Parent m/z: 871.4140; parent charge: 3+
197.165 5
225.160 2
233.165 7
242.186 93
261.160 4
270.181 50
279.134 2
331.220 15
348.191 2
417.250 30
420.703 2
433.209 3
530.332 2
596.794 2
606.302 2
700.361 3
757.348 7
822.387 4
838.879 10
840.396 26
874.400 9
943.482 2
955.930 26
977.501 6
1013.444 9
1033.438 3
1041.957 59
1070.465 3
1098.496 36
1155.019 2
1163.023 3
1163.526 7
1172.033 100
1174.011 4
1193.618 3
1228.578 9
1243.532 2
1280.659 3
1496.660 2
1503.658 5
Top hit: (+57.02)-VIFLGDYAYGGETTIDGYSSDRR
Est. probability: 80%
Other candidates: another sequence or form - 20%
Observed mass: 2611.220 Da
Identified fragments: 233.17 [int(IF-CO)], 242.19 [a2], 261.16 [int(IF)], 270.18 [b2], 331.22 [y2], 417.25 [b3], 420.70 [y7²⁺], 433.21 [int(FLGD)], 530.33 [b4], 757.35 [y14²⁺], 822.39 [y7-H2O], 838.88 [y15²⁺], 840.40 [y7], 874.40 [y16²⁺], 955.93 [y17²⁺], 1013.44 [y18²⁺], 1033.44 [y19-NH3²⁺], 1041.96 [y19²⁺], 1098.50 [y20²⁺], 1163.02 [y21-H2O²⁺], 1163.53 [y21-NH3²⁺], 1172.03 [y21²⁺], 1228.58 [y22²⁺], 1496.66 [y14-NH3]

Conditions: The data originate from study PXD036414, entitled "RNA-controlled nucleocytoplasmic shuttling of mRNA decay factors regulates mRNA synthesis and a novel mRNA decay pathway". Source species: Saccharomyces cerevisiae. Proteins were cut into peptides with trypsin. Acquisition details: instrument Q Exactive, fragmentation HCD.